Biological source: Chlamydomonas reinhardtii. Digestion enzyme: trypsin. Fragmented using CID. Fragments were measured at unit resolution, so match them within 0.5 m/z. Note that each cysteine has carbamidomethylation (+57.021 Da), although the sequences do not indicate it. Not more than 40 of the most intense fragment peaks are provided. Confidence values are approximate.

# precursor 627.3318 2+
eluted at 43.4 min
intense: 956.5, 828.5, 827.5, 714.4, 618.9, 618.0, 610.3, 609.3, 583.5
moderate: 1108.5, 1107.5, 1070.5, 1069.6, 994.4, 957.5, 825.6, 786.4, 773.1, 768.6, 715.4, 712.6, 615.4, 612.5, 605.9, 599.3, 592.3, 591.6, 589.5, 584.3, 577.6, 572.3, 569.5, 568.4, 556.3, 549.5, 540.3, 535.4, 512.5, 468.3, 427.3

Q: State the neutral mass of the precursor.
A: It is 1252.649 Da, since (m/z − 1.00728) × 2 gives that value.

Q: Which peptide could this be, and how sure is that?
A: SPLEIMDHALK
Confidence: 0.99

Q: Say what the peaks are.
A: {"prec-H2O++": 618.0, "y7": 827.5, "y5": 583.5, "y6": 714.4, "y8": 956.5, "y7 M+1": 828.5, "b5": 540.3, "b4": 427.3, "y5 M+1": 584.3, "y4": 468.3, "b10": 1107.5, "y9++": 535.4, "y8 M+1": 957.5, "y6 M+1": 715.4, "y9": 1069.6, "b7": 786.4, "b9": 994.4, "b10 M+1": 1108.5, "y9 M+1": 1070.5}